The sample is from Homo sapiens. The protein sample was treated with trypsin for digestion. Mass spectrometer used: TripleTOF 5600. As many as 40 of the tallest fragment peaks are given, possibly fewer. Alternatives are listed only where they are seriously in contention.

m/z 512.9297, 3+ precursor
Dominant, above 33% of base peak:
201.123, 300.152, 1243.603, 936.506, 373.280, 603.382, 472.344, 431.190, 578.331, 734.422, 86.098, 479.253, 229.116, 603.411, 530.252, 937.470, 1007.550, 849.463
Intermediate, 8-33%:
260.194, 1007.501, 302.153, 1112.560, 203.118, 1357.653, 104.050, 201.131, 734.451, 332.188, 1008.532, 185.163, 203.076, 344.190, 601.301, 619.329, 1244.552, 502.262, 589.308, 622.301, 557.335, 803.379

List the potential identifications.
DLAMVASDMMVLLK
How sure: 0.99
Alternatives: none close

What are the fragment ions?
86.098	L/I immonium
104.050	M immonium
201.123	a2
229.116	b2
260.194	y2
300.152	b3
373.280	y3
431.190	b4
472.344	y4
502.262	a5
530.252	b5
601.301	b6
603.382	y5
734.422	y6

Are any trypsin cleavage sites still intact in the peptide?
None present.

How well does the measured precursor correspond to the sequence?
m/z (calc) = 512.9327; error = -5.8 ppm.

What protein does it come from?
Retinoid-inducible serine carboxypeptidase (SCPEP1, Q9HB40), residues 134 to 147.

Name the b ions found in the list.
b2, b3, b4, b5 and b6.